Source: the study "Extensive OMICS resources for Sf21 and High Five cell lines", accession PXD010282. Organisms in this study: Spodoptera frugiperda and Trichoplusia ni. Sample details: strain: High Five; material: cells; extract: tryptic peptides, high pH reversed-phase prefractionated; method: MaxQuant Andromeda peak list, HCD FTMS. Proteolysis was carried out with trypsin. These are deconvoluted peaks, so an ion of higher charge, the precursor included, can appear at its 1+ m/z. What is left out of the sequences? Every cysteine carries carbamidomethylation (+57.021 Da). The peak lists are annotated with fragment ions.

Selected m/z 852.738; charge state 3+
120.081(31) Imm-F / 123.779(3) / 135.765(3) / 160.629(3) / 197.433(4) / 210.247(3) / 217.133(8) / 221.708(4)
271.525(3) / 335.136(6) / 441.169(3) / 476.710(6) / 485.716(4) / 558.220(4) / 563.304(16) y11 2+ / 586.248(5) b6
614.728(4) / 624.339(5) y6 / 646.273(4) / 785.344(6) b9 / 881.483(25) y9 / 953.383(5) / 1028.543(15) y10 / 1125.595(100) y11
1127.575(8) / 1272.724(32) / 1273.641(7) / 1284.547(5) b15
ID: QGSSPEAGANAGDAAFPFGSLFSGVSK
Reliability: very likely, 90%
Modifications: none | Formula: C112H166N30O39 | Monoisotopic mass: 2555.1928 Da | Backbone bonds with an ion: 7 of 26 | Taxon: Trichoplusia ni | Observed mass: 2555.192 Da